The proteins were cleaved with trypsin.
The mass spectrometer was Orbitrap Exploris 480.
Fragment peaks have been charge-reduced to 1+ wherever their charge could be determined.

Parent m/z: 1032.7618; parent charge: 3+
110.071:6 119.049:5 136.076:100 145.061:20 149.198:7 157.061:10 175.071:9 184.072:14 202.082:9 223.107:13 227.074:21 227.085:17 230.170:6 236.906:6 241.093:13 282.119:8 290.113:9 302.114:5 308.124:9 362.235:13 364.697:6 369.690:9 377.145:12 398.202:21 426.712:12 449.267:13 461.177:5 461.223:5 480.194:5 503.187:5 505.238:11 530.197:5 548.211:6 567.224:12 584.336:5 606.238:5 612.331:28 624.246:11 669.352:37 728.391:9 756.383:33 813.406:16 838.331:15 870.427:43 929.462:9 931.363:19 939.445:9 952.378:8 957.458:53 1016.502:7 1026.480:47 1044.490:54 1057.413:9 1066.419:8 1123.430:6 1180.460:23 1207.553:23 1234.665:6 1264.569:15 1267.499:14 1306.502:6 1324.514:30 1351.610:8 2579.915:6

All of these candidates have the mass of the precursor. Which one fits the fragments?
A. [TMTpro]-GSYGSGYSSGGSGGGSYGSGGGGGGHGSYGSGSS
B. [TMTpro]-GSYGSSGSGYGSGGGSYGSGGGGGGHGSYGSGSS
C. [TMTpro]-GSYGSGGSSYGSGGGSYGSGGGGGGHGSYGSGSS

Answer: C, [TMTpro]-GSYGSGGSSYGSGGGSYGSGGGGGGHGSYGSGSS.

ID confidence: 0.99
Fragment annotation:
110.071  imm(H)
136.076  imm(Y)
145.061  internal GS
175.071  y2-H2O
184.072  internal GSG-H2O
202.082  internal GSG
282.119  internal HGS
290.113  internal SYG-H2O
308.124  internal SYG
362.235  b1
449.267  b2
584.336  a3
612.331  b3
669.352  b4
728.391  a5
756.383  b5
813.406  b6
838.331  y9
870.427  b7
929.462  a8
939.445  b8-H2O
952.378  y11
957.458  b8
1016.502  a9
1026.480  b9-H2O
1044.490  b9
1066.419  y13
1123.430  y14
1180.460  y15
1207.553  b10
1264.569  b11
1267.499  y16
1306.502  y17-H2O
1324.514  y17
1351.610  b12